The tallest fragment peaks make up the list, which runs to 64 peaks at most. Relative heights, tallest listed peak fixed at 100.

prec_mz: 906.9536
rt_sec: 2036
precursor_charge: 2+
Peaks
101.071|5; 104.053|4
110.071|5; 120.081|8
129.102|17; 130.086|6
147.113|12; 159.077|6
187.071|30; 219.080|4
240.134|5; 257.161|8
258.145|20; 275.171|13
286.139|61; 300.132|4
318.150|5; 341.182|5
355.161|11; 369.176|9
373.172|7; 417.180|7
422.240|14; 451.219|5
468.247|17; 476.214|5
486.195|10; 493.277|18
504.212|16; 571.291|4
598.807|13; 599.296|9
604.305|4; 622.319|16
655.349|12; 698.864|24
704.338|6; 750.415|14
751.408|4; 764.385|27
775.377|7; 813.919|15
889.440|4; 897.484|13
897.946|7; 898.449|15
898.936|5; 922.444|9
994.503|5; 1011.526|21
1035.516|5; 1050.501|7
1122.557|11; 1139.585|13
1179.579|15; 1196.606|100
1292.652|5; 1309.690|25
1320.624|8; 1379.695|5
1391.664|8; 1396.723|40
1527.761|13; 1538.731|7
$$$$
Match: GEVMSIGQNFKEAFQK
Reliability: 0.99
Molecular formula: C80H125N21O25S; Explained intensity: 82%; Observed mass: 1811.893 Da
Peak annotations: {"immonium Q": 101.071, "immonium M": 104.053, "immonium F": 120.081, "y1-H2O+": 129.102, "y1-NH3+": 130.086, "y1+": 147.113, "a2+": 159.077, "b2+": 187.071, "internal MS": 219.080, "y2-H2O+": 257.161, "a3+": 258.145, "y2+": 275.171, "b3+": 286.139, "internal GQN": 300.132, "internal VMS": 318.150, "b4+": 417.180, "y3+": 422.240, "a5+": 476.214, "y4+": 493.277, "b5+": 504.212, "y10++": 598.807, "y5-H2O+": 604.305, "y5+": 622.319, "y11++": 655.349, "y12++": 698.864, "y6+": 750.415, "y13++": 764.385, "y14++": 813.919, "y7+": 897.484, "precursor-H2O++": 897.946, "y8-NH3+": 994.503, "y8+": 1011.526, "y9-NH3+": 1122.557, "y9+": 1139.585, "y10-NH3+": 1179.579, "y10+": 1196.606, "y11-NH3+": 1292.652, "y11+": 1309.690, "b12+": 1320.624, "y12-NH3+": 1379.695, "b13+": 1391.664, "y12+": 1396.723, "y13+": 1527.761, "b14+": 1538.731}

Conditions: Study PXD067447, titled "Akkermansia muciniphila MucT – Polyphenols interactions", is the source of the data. Sample source (organism): Akkermansia muciniphila ATCC BAA-835. Sample conditions: strain: MucT (ATCC BAA-835); material: cells; medium: basal medium; treatment: vehicle control; time: 21 h. The peptides result from digestion with trypsin. Run on Orbitrap Exploris 480, fragmented with HCD.